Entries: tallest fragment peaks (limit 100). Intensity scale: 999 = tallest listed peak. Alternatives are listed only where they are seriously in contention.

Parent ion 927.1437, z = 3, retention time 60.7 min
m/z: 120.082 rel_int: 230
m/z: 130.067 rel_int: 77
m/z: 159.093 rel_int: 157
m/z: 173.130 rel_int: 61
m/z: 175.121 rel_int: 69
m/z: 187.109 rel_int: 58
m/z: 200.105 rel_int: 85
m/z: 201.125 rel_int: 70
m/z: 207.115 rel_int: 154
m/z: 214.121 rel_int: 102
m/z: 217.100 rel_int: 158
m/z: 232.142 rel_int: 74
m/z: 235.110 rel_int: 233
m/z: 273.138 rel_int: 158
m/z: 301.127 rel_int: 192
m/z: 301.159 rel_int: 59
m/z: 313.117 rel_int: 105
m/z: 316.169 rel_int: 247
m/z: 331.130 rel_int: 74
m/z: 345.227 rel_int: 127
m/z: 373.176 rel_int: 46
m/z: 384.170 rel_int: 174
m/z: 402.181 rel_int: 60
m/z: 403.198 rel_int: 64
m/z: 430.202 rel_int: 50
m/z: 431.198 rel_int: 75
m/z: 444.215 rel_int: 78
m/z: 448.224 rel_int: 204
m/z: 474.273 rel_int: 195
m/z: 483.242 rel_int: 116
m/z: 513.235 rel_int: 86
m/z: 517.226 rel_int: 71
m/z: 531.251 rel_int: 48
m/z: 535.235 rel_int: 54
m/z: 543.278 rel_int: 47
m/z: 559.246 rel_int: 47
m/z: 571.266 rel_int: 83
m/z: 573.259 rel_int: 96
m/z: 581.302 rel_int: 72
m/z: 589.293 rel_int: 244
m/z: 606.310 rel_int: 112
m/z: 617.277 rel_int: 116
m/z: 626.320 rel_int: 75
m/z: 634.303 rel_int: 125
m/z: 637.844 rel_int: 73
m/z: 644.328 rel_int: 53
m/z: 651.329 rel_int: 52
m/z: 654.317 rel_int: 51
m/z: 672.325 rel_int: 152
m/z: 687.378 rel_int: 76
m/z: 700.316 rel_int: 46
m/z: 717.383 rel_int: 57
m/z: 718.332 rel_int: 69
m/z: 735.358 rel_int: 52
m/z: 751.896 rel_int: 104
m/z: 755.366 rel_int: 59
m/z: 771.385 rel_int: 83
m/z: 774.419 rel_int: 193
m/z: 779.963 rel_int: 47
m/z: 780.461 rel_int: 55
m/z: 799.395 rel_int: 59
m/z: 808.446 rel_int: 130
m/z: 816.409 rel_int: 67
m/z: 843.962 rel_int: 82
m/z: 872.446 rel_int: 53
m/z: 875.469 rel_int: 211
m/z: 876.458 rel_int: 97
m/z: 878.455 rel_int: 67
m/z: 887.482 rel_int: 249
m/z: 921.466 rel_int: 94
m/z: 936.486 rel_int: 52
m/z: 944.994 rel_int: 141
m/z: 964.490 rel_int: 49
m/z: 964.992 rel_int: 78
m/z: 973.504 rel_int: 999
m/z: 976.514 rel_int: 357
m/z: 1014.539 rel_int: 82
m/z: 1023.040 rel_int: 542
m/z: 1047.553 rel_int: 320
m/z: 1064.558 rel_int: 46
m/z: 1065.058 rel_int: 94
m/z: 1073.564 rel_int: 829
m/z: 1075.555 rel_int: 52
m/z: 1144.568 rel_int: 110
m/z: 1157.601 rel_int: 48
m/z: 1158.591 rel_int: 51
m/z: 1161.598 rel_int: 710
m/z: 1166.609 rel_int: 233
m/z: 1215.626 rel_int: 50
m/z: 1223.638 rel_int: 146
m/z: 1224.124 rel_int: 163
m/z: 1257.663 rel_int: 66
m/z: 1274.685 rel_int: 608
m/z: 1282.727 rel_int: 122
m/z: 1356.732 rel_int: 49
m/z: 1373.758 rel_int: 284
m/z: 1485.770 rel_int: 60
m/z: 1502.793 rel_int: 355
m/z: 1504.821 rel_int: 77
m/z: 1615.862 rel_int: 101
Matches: {"FSVNWTVGDSAIEVINATTGKDELGR": 0.99}
Chemical formula: C121H191N33O42
Calculated mass: 2778.3824 Da
Mass error: +9.6 ppm
From protein: Double-stranded RNA-specific editase 1 (ADARB1, P78563)
Residues: 638-663
Protein's organism: Homo sapiens
Fragment annotation:
120.082: F immonium
159.093: W immonium
173.130: internal TV-CO
175.121: y1
187.109: internal SV
201.125: internal TV
207.115: a2
214.121: internal VN
217.100: b2-H2O
232.142: y2
235.110: b2
316.169: b3-H2O
331.130: internal GDSA
345.227: y3
373.176: internal KDE
384.170: internal NWT-H2O
402.181: internal NWT
431.198: b4-NH3
448.224: b4
474.273: y4
581.302: y11++
589.293: y5
606.310: a5
617.277: b5-NH3
634.303: b5
637.844: y12++
687.378: y13++
718.332: b6-NH3
735.358: b6
751.896: y14++
774.419: y7
808.446: y15++
816.409: b7-H2O
843.962: y16++
875.469: y8
887.482: y17++
921.466: precursor-NH3+++
936.486: y18-NH3++
944.994: y18++
964.490: y19-H2O++
964.992: y19-NH3++
973.504: y19++
976.514: y9
1023.040: y20++
1047.553: y10
1064.558: y21-H2O++
1065.058: y21-NH3++
1073.564: y21++
1144.568: y11-NH3
1157.601: y22-H2O++
1161.598: y11
1166.609: y22++
1223.638: y23++
1257.663: y12-NH3
1274.685: y12
1356.732: y13-NH3
1373.758: y13
1485.770: y14-NH3
1502.793: y14
1615.862: y15

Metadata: The sample material stems from Homo sapiens. Fragmentation type: HCD.